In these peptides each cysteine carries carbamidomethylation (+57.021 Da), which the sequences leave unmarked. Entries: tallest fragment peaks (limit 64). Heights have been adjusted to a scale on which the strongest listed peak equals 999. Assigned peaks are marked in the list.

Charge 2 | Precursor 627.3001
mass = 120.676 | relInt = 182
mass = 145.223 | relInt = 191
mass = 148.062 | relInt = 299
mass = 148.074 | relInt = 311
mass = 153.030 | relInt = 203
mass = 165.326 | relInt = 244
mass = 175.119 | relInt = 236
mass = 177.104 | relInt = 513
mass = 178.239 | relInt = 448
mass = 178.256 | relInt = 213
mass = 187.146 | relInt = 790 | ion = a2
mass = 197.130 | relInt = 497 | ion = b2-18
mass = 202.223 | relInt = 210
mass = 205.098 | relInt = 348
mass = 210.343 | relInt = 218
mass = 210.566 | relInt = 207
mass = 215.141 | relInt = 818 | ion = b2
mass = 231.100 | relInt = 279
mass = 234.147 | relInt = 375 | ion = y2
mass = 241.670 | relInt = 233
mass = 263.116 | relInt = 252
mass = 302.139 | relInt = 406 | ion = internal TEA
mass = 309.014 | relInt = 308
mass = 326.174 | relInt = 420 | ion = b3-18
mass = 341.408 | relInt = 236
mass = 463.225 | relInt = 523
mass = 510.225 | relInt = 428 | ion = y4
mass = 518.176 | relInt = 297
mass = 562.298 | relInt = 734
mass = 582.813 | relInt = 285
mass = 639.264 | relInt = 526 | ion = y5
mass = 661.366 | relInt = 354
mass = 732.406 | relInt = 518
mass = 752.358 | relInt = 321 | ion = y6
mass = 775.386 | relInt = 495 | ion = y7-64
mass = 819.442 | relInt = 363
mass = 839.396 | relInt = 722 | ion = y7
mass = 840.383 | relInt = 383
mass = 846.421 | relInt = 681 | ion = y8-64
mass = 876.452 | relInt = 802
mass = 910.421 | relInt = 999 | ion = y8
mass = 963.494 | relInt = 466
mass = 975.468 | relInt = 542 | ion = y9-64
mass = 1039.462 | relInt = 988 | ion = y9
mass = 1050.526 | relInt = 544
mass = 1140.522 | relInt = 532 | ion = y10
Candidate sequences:
1) LTEASLEEM[+15.9949]SK, probability 0.99
Modified residues: oxidation on M9 | Chemical formula: C51H88N12O22S | Monoisotopic mass: 1252.5857 Da | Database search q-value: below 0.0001 | Source protein: Nucleolar GTP-binding protein 2 (ngp-1, Q9XXN4) | Residues: 171-181 | Neutral mass: 1252.586 Da | Order taken from the database: E8-M9, S10-K11

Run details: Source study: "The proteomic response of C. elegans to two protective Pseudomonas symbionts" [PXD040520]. Sample species: Caenorhabditis elegans. Sample conditions: material: whole body; genotype: wild type; treatment: Pseudomonas lurida MYb11; time: 12 h post L4 (young adult); medium: peptone-free medium plates. The proteins underwent trypsin digestion. Instrument: Orbitrap Fusion Lumos (fragmentation by HCD).